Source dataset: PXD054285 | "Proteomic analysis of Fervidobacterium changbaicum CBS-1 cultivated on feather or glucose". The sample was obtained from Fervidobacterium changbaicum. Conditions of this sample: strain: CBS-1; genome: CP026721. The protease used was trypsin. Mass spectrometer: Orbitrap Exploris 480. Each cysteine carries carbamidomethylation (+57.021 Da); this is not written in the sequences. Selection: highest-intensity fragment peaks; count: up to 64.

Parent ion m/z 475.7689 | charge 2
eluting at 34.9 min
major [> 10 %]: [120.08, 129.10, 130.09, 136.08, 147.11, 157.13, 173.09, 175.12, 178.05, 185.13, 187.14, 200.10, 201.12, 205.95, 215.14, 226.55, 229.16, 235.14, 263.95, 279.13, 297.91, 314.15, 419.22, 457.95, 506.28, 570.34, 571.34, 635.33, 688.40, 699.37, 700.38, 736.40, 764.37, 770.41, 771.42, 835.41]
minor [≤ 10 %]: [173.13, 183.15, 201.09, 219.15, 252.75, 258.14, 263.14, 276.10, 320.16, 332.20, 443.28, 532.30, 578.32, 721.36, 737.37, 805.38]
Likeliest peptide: YVGVLSGGAK, 0.65
Fragment matches:
y1-H2O 129.10
y1-NH3 130.09
imm(Y) 136.08
y1 147.11
y2-NH3 201.12
a2 235.14
y3-NH3 258.14
b2 263.14
b3 320.16
y4 332.20
b4 419.22
y6 532.30
y8 688.40